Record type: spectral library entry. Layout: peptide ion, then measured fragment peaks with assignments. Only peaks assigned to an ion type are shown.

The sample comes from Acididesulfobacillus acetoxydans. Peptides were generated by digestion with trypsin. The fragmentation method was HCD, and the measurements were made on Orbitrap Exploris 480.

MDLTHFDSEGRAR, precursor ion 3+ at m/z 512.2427
102.0557 15 Imm-E
104.0534 58 Imm-M
110.0718 30 Imm-H
120.0815 11 Imm-F
175.1202 18 y1
219.0815 13 a2
230.1456 16 y4++
239.1159 9 int. TH
247.0753 49 b2
338.1813 39 y6++
392.5263 21 y10+++
395.6950 14 y7++
430.2205 19 y11+++
468.5623 15 y12+++
469.2300 61 y8++
529.2469 12 y9-NH3++
537.7607 100 y9++
579.2790 10 y10-H2O++
588.2832 81 y10++
636.3177 10 y11-NH3++
644.8260 52 y11++
675.3570 16 y6
693.8304 10 y12-NH3++
702.3403 83 y12++
920.4178 9 y8-NH3
P(correct): 99%